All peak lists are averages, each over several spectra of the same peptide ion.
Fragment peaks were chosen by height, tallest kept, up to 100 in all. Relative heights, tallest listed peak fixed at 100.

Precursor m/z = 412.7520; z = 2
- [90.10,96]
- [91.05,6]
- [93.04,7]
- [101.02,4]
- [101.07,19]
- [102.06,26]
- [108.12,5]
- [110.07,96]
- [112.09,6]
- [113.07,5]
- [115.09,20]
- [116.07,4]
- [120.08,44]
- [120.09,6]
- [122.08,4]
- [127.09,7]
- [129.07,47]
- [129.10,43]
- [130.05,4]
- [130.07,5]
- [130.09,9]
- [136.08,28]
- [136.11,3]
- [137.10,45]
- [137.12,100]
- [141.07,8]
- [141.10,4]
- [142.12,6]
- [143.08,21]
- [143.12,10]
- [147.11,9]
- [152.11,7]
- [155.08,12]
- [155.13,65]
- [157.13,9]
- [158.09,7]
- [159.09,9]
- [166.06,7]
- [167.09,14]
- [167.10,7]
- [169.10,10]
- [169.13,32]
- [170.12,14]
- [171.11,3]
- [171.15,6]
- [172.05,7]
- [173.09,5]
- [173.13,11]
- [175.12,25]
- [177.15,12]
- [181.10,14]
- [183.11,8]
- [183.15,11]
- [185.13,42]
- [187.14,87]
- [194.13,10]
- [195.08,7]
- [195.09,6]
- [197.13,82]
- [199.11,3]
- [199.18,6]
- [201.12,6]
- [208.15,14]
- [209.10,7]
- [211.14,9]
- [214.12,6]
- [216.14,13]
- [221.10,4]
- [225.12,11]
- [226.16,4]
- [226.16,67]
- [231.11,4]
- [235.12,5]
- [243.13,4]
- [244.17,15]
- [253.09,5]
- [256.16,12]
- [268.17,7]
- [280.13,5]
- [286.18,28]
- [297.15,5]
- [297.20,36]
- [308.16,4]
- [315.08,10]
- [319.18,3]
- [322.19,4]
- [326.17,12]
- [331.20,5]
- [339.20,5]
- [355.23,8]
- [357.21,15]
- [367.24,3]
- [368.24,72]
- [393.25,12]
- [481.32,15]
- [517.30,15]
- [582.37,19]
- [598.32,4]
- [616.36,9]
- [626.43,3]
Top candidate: EITIAAAK[+8.0142]
Confidence: 99%
Other contenders: n/a
Elemental formula: C30[13C]6H65N7[15N]2O12
Theoretical neutral mass: 823.4895 Da
Species: Escherichia coli
Stretches of unproven order: E1-I2
Annotated peaks: a_1+ 102.06, y_1-H2O+ 137.12, y_1+ 155.13, y_2-H2O+ 208.15, b_2-H2O+ 225.12, y_2+ 226.16, b_2+ 243.13, y_3+ 297.20, b_3-H2O+ 326.17, y_4+ 368.24, y_5+ 481.32, y_6+ 582.37

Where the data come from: Organism: Escherichia coli. The technique used to fragment the peptides was HCD.